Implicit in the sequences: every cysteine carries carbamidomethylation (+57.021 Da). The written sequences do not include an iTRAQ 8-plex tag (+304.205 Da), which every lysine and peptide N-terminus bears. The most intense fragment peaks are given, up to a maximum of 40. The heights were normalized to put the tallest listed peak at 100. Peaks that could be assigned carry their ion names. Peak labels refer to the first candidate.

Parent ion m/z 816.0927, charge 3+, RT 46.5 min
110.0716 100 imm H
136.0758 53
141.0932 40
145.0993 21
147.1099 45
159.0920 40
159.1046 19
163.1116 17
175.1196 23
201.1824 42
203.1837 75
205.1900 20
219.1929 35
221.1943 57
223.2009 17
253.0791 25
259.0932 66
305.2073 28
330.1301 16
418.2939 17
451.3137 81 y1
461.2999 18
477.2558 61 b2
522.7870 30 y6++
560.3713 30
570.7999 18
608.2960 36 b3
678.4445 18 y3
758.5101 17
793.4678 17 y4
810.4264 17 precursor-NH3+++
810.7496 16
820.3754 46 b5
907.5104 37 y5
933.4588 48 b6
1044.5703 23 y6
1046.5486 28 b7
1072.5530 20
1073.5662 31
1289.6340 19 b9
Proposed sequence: GDMPDLINELHNDNIK, near certain, 99%
Mods: only the fixed ones
Chemical formula: C91[13C]14H172N28[15N]2O34S
Share of listed intensity explained: 41%
Residues whose order the peaks leave open: G1-D2, P4-D5, N8-E9, N14-I15

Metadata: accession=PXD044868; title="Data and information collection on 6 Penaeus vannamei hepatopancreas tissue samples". Material from Penaeus vannamei was analysed. Conditions of this sample: material: hepatopancreas; treatment: white spot syndrome virus infection; time: 12 h post infection. Protease for the digest: trypsin. Analysis was carried out on Q Exactive HF.